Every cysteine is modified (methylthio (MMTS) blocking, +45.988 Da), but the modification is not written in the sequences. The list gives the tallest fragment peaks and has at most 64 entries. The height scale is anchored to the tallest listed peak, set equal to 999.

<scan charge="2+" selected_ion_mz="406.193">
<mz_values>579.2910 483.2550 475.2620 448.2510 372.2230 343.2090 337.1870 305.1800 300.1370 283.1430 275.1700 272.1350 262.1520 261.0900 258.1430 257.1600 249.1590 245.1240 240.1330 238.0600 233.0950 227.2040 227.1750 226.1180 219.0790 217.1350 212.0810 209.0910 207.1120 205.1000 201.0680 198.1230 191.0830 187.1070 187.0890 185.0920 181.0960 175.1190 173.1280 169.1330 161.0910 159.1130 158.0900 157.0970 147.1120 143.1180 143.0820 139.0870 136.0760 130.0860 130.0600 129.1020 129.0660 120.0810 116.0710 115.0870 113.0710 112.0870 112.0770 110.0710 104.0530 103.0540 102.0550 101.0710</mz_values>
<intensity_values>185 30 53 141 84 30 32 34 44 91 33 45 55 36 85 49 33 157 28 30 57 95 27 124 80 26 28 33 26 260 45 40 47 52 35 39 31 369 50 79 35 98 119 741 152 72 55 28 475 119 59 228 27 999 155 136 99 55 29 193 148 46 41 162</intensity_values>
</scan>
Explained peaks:
- 175.12: y1
- 262.15: y2
- 448.25: y4
- 579.29: y5
- 233.10: b2
- 158.09: y1-NH3
- 245.12: y2-NH3
- 343.21: y3-H2O
- 205.10: a2
- 104.05: immonium M
- 112.09: immonium R-NH3
Peptide call: TMMSVSR [fairly confident]
Mods: none; Monoisotopic mass: 810.3728 Da; Bonds covered: 4 of 6; Source protein: Nuclear nucleic acid-binding protein C1D (C1D, Q13901); Neutral mass: 810.371 Da

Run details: Species of origin: Homo sapiens. Sample details: strain: HEK293T; material: whole-cell lysate; extract: none (whole-cell digest); pool: Control-PEROXO and HA-PEROXO cells combined, high pH fractionated. The protein sample was treated with trypsin for digestion. Acquisition instrument: Q Exactive HF-X.